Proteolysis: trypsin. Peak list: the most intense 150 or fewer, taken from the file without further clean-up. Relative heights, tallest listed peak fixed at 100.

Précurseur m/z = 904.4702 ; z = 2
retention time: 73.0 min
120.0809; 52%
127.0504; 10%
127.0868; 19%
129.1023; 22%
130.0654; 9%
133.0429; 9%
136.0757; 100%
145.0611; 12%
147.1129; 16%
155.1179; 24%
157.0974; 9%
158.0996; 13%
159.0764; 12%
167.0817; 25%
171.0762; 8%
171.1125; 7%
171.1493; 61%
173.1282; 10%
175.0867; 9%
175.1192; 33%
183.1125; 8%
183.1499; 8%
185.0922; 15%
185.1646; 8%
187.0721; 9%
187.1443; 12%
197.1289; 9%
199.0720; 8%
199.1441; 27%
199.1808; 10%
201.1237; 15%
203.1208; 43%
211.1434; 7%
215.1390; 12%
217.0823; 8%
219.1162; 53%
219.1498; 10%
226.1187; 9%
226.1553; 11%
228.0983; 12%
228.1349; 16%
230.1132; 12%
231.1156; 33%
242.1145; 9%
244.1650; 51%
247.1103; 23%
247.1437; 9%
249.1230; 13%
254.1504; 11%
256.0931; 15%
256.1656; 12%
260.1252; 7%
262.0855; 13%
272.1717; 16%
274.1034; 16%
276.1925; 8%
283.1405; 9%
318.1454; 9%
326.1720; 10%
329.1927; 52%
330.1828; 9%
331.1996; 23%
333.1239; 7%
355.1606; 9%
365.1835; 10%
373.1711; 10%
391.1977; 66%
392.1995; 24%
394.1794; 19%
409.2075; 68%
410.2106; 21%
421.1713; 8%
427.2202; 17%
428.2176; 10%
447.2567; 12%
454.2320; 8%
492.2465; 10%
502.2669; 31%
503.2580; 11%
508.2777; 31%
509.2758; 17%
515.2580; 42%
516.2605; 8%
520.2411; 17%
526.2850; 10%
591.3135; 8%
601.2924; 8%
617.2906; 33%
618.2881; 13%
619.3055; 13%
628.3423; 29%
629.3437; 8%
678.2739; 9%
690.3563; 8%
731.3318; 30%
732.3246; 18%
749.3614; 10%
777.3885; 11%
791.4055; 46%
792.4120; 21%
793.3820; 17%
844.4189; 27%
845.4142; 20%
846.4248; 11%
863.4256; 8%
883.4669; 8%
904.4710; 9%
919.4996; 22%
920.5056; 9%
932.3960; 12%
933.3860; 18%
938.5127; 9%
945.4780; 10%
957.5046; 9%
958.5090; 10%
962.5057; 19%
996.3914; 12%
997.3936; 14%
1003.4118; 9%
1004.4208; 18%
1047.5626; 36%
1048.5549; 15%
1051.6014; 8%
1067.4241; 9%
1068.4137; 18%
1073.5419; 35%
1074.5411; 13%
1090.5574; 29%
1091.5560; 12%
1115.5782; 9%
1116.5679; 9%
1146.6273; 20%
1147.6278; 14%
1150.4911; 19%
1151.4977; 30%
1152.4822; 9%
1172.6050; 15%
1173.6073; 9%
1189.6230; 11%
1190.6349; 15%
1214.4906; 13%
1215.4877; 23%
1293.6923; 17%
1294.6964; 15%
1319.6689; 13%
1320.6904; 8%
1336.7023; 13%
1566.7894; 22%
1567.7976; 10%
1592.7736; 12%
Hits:
1. VVGSEFVQK[Carbamyl]YLGEGPR	90%
PTMs: carbamylation on K9
Molecular formula: C81H126N22O25
Theoretical neutral mass: 1806.9264 Da
Precursor mass error: -0.3 ppm
Explained intensity: 32%
Bond coverage: 12 of 15
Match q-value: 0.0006
From protein: Rpt3-PA (PTSG_05708, F2UAZ8)
Protein positions: 217-232
Species: Salpingoeca rosetta
Precursor neutral mass: 1806.926 Da
Order taken from the database: S4-E5, G12-E13
Assigned peaks: 175.12 y1 | 272.17 y2 | 329.19 y3 | 515.26 y5 | 628.34 y6 | 791.41 y7 | 962.51 y8 | 1090.56 y9 | 1189.62 y10 | 1336.70 y11 | 199.14 b2 | 256.17 b3 | 619.31 b6 | 1293.69 b11 | 945.48 y8-17 | 1073.54 y9-17 | 1172.61 y10-17 | 1319.67 y11-17 | 1592.77 y14-17 | 454.23 b5-18 | 601.29 b6-18 | 171.15 a2 | 591.31 a6 | 904.47 p(2+) | 256.09 int(GSE-18) | 274.10 int(GSE) | 373.17 int(VGSE) | 421.17 int(GSEF) | 120.08 imm F | 136.08 imm Y | 516.26 y5+i | 629.34 y6+i | 792.41 y7+i | 1074.54 y9-17+i | 1091.56 y9+i | 1173.61 y10-17+i | 1190.63 y10+i | 1294.70 b11+i